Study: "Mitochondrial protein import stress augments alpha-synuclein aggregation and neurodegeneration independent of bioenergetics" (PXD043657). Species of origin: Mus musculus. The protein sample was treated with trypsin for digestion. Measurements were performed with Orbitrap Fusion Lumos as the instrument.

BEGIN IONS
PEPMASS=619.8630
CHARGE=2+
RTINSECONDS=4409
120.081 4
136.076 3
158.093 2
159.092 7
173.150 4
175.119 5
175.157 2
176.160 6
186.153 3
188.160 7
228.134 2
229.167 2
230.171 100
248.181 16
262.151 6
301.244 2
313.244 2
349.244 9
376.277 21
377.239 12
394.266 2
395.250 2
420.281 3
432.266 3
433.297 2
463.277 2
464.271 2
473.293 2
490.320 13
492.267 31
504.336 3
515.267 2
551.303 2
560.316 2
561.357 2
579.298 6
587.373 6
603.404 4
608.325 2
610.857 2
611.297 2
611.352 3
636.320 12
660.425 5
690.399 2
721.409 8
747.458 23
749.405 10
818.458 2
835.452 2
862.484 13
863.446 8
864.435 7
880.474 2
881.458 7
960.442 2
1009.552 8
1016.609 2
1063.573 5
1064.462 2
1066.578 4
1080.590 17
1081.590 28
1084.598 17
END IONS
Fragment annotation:
120.081,immonium F
230.171,cleaved tag
349.244,a_1
376.277,y_1
377.239,b_1
464.271,a_2
473.293,y_2-NH3
490.320,y_2
492.267,b_2
551.303,a_3
579.298,b_3
603.404,y_3
608.325,a_4
610.857,precursor-H2O++
611.352,precursor-NH3++
636.320,b_4
660.425,y_4
721.409,a_5
747.458,y_5
749.405,b_5
835.452,a_6
862.484,y_6
863.446,b_6
Peptide matches:
1. (tmt)-FDSGLNK(tmt) (confident, 99%)
Modifications: a TMT 6/10/11-plex tag on the N-terminus and a TMT 6/10/11-plex tag on K7
Elemental formula: C50[13C]8H93N11[15N]2O16
Error: +3.4 ppm
Intensity explained: 59%
Bond coverage: 6 of 6
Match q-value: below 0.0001
Protein's organism: Mus musculus
Precursor neutral mass: 1237.711 Da
Order taken from the database: none